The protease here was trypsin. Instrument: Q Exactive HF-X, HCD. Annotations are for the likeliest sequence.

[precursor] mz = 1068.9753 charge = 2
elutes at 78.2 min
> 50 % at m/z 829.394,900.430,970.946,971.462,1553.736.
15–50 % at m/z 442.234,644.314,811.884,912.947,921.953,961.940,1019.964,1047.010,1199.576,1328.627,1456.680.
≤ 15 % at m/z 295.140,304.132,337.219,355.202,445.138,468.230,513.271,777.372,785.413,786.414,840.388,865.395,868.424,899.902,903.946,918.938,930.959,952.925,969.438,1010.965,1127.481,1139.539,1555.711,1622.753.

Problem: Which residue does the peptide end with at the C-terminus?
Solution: It is arginine (R).

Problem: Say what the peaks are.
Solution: 355.20: y3 +SSR(+6.02), 442.23: y4 +S, 513.27: y5 +A, 644.31: y6 +M, 829.39: y8 +GQ, 900.43: y9 +A, 971.46: y10 +A, 1199.58: y12 +EV, 1328.63: y13 +E, 1456.68: y14 +Q, 1553.74: y15 +P, 777.37: y15^2, 304.13: b3 +AMT, 1622.75: y16-98, 811.88: y16-98^2, 868.42: y17-98^2, 918.94: y18-98^2, 840.39: b8-98, 969.44: b9-98, 1139.54: b11-98

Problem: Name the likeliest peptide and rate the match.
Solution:
1. AMTLS(+79.97)PQEEVAAGQMASSSR(+6.02), near certain

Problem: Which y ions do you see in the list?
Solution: y3, y4, y5, y6, y8, y9, y10, y12, y13, y14 and y15.

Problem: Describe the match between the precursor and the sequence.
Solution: Against the calculated m/z of 1068.9735, the error is +1.7 ppm.

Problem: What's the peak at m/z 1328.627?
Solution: The ion y13 accounts for m/z 1328.627: the last 13 residues (EEVAAGQMASSSR), charge 1+.

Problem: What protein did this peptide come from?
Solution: Transforming acidic coiled-coil-containing protein 3 (TACC3, Q9Y6A5), residues 313 to 332.